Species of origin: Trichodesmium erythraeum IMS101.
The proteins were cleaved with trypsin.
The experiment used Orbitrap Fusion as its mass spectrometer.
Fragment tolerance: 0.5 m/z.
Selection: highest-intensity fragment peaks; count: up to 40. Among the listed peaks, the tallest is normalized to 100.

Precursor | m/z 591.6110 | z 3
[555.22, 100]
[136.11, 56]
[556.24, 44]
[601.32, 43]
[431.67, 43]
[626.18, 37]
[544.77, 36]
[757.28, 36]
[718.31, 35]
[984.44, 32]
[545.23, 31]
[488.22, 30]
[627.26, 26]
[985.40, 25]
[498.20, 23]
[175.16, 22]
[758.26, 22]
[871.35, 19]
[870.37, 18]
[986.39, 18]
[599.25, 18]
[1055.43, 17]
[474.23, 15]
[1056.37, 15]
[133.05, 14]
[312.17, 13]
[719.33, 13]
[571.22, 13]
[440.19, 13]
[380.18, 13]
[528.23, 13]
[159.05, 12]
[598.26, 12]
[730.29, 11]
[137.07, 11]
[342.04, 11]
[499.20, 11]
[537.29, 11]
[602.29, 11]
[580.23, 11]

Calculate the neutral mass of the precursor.
1771.811 Da, where the mass equals 3 times (m/z − 1.00728).

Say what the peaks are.
175.16 is y1, 312.17 is y2, 498.20 is y4, 555.22 is y5, 718.31 is y6, 626.18 is b5, 757.28 is b6, 870.37 is b7, 984.44 is b8, 1055.43 is b9, 528.23 is b9++, 537.29 is y5-H2O, 598.26 is a5, 136.11 is imm(Y), 556.24 is y5 iso1, 719.33 is y6 iso1, 758.26 is b6 iso1, 985.40 is b8 iso1

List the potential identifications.
(pyro)-QYVDHMLNAYGSVHR
Probability correct: 0.99

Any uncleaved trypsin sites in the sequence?
No missed sites.

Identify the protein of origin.
Aminotransferase, class V (Tery_0201, Q119Y4), residues 52 to 66.

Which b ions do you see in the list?
b5, b6, b7, b8 and b9.

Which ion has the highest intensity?
m/z 555.22 is labelled y5, which refers to the last 5 residues (GSVHR), charge 1+.